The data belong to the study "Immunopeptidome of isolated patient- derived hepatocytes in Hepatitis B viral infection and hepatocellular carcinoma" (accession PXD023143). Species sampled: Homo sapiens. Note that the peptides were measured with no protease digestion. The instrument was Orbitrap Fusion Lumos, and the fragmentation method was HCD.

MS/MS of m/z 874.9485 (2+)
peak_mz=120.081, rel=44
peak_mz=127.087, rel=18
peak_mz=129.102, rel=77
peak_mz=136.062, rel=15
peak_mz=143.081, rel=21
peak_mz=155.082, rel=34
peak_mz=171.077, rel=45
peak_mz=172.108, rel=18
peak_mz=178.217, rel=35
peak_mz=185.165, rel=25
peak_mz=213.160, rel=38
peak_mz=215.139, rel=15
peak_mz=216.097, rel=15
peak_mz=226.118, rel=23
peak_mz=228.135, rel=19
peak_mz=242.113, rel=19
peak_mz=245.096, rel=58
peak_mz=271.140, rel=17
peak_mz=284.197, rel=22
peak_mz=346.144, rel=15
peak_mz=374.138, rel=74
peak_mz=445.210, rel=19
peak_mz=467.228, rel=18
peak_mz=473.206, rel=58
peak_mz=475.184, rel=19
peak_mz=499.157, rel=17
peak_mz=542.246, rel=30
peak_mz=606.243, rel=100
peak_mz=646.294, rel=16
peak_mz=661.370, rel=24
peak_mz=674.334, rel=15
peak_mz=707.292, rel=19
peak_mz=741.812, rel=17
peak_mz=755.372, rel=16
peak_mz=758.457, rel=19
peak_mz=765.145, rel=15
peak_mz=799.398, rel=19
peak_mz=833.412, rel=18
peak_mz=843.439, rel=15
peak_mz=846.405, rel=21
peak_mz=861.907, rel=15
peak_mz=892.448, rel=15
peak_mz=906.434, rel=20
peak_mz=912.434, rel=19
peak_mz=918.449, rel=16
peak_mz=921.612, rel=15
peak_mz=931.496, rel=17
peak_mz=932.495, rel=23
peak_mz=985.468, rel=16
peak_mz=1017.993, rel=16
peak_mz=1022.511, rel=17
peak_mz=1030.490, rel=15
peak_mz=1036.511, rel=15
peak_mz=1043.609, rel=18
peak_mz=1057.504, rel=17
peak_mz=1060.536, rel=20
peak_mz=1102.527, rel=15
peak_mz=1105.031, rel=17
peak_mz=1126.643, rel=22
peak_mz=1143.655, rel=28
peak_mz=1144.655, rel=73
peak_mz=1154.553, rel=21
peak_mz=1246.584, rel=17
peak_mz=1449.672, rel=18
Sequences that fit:
1) VLAAQKFGQVTPM(+15.99)EVD (probable, 90%)
PTMs: oxidation on M13
Monoisotopic mass: 1747.8815 Da
Precursor error: +0.6 ppm
Intensity explained: 20%
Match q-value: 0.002
Source protein: Electrogenic aspartate/glutamate antiporter SLC25A13, mitochondrial (SLC25A13, Q9UJS0)
Position in protein: 255-270
Observed mass: 1747.882 Da
Order not shown by the fragments: V1-L2, A4-F7, G8-V10, P12-D16
Peak assignments: 606.243: y5 | 707.292: y6 | 213.160: b2 | 284.197: b3 | 758.457: b7 | 1143.655: b11 | 542.246: y5-CH4SO | 185.165: a2 | 120.081: Imm-F